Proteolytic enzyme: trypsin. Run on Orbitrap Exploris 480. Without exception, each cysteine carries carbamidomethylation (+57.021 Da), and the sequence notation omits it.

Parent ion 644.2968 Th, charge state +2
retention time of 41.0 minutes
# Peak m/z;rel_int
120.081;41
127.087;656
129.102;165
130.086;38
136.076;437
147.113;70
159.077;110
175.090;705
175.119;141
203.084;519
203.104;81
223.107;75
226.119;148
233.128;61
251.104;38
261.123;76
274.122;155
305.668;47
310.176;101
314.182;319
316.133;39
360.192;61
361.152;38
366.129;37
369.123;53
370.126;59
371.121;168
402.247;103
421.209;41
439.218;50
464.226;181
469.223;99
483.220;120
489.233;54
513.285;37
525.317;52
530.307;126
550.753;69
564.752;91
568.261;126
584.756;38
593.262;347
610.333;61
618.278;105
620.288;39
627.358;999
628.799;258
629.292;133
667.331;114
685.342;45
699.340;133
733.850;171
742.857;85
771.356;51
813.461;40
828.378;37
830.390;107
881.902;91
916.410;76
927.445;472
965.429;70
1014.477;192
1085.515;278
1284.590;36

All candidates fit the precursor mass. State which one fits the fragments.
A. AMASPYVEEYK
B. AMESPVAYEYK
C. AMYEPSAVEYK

Final answer: A, AMASPYVEEYK. Looking at matched b and y ions, we get 13 for A, 5 for B and 5 for C.

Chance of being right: 0.99
Interpreted peaks:
a2: 175.090
b2: 203.084
y7: 927.445
imm(Y): 136.076
y9: 1085.515
y8: 1014.477
y7++: 464.226
y1-H2O: 129.102
b3: 274.122
y4: 568.261
y5: 667.331
y6: 830.390
int(PYVEE): 618.278
y2: 310.176
y1: 147.113
int(PYV): 360.192
int(PYVE): 489.233
y3: 439.218
y3-H2O: 421.209
b4: 361.152
y1-NH3: 130.086